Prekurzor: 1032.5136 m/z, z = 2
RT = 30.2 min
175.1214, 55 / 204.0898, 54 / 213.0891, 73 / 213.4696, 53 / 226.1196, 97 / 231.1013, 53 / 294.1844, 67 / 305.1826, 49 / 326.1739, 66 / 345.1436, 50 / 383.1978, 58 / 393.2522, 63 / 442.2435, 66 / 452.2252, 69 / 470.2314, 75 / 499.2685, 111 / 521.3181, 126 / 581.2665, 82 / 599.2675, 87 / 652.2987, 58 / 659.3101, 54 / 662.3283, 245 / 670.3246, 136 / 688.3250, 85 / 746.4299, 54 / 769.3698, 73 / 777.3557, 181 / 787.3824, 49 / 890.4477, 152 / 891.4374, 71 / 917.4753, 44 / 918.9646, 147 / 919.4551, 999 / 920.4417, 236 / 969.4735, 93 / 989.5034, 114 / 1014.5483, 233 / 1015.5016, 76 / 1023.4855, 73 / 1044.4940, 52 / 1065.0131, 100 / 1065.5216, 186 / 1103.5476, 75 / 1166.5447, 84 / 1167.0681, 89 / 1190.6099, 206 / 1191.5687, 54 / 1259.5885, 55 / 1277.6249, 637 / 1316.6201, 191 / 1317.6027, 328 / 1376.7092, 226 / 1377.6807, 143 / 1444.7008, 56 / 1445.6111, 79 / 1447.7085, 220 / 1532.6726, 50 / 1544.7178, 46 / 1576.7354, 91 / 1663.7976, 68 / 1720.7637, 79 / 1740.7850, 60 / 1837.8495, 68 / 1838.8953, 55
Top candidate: ETLGSEAVSSNVIDYGHASK
ID confidence: very strong
Modified residues: none | Molecular formula: C87H138N24O34 | Precursor mass error: +15.5 ppm | Share of listed intensity explained: 36% | Protein: Zinc finger protein 638 (ZNF638, Q14966) | Organism: Homo sapiens | Measured neutral mass: 2063.013 Da | Order not fixed by the main ion series: E1-T2, L3-G4, A18-K20
Labelled peaks:
* 1277.6249 = y12
* 662.3283 = y6
* 1447.7085 = y14
* 777.3557 = y7
* 890.4477 = y8
* 989.5034 = y9
* 499.2685 = y5
* 1576.7354 = y15
* 599.2675 = b6-H2O
* 688.3250 = b7
* 1103.5476 = y10
* 470.2314 = b5-H2O
* 1023.4855 = prec-H2O 2+
* 213.0891 = b2-H2O
* 769.3698 = b8-H2O
* 1663.7976 = y16
* 326.1739 = b3-H2O
* 442.2435 = y4
* 383.1978 = b4-H2O
* 1259.5885 = y12-H2O
* 231.1013 = b2
* 345.1436 = internal-GSEA
* 305.1826 = y3
* 787.3824 = b8

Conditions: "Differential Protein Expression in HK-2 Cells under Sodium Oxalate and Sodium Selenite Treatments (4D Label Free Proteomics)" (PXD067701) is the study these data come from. Organism: Homo sapiens. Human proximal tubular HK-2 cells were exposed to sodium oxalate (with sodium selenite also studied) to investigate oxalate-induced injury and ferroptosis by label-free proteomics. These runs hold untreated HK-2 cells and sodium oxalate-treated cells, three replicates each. Sample details: strain: HK-2; material: cells. Enzyme used for proteolysis: trypsin. Instrument = Q Exactive; fragmentation = HCD.